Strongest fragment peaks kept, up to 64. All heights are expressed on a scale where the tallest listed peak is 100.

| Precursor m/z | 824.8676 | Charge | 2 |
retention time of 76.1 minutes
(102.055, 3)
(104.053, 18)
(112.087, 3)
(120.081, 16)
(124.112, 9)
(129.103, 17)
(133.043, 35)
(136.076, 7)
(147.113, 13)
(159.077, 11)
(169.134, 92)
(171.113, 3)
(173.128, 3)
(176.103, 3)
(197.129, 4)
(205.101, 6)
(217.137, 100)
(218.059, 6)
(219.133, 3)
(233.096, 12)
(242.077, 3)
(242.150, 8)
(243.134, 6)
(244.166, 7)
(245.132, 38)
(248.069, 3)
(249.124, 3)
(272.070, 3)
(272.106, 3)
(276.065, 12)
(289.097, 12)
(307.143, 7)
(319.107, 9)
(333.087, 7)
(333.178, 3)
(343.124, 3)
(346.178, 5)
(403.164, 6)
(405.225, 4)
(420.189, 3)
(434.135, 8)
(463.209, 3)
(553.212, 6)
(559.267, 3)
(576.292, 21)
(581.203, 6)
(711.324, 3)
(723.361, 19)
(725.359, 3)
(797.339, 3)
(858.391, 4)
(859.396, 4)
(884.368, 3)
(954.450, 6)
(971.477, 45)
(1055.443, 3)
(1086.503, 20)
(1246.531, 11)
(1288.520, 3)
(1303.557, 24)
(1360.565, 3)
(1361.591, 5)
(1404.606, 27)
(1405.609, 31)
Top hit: LMTGC[+57.0215]DFTFRC[+57.0215]QI
Match confidence: low, 50%
Could also be: IMTGC[+57.0215]DFTFRC[+57.0215]QI - low, 50%
Peak labels (best match):
* 420.189 = y(3)
* 576.292 = y(4)
* 723.361 = y(5)
* 971.477 = y(7)
* 1086.503 = y(8)
* 1246.531 = y(9)
* 1303.557 = y(10)
* 1404.606 = y(11)
* 245.132 = b(2)
* 346.178 = b(3)
* 242.150 = y(2)-H2O
* 243.134 = y(2)-NH3
* 403.164 = y(3)-NH3
* 559.267 = y(4)-NH3
* 954.450 = y(7)-NH3
* 217.137 = a(2)
* 159.077 = int. TG
* 205.101 = int. MT-CO
* 218.059 = int. GC[+57.0215]
* 233.096 = int. MT
* 248.069 = int. C[+57.0215]D-CO
* 249.124 = int. FT
* 276.065 = int. C[+57.0215]D
* 289.097 = int. C[+57.0215]Q
* 319.107 = int. TGC[+57.0215]
* 333.087 = int. GC[+57.0215]D
* 405.225 = int. TFR
* 434.135 = int. TGC[+57.0215]D
* 104.053 = imm(M)
* 112.087 = imm(R-NH3)
* 120.081 = imm(F)
* 133.043 = imm(C(cam))
* 1405.609 = y(11) 13C

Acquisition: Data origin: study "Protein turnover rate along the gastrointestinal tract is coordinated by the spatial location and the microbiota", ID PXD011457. The sample derives from Mus musculus. Epithelial cells were lysed in boiling SDS buffer, digested with LysC by FASP and fractionated by SAX into pH fractions. Mucus samples were prepared by FASP with guanidinium chloride. Analysis was by nanoLC-MS/MS on a Q Exactive. The experiment used HCD for fragmentation.